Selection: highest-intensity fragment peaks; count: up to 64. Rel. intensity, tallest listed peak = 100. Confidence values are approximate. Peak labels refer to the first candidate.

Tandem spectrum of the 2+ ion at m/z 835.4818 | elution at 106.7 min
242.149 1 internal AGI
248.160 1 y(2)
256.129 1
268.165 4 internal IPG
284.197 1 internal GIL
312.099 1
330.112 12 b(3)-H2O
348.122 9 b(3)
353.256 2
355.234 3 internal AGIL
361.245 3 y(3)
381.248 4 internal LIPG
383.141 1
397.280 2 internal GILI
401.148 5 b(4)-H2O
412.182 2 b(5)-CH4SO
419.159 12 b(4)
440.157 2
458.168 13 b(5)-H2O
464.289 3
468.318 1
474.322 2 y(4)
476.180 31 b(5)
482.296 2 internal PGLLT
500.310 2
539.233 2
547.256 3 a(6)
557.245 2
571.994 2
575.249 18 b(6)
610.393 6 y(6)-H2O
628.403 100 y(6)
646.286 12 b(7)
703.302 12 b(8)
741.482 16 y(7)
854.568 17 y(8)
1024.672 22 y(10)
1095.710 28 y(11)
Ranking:
#1 [+27.9949]-TAM[+15.9949]AGVAGILIPGLLTK [90%]
Elemental formula: C75H132N18O22S; Explained intensity: 95%; From protein: Chlorophyll a-b binding protein, chloroplastic (LhcI-4, Q75VY7); Position in protein: 79-95; Taxon: Chlamydomonas reinhardtii; Observed mass: 1668.949 Da; Residues whose order the peaks leave open: T1-M3, P12-G13, T16-K17

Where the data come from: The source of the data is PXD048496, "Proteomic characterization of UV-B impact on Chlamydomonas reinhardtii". The analysed material came from Chlamydomonas reinhardtii. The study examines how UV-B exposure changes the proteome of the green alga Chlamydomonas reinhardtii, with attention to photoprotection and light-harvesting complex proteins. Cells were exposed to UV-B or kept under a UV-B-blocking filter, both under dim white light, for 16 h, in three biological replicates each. Conditions of this sample: material: cells, membrane-enriched pellet; treatment: control (UV-B blocked); time: 16 h; medium: High Salt Medium. Cleavage enzyme: trypsin. The data come from Q Exactive HF.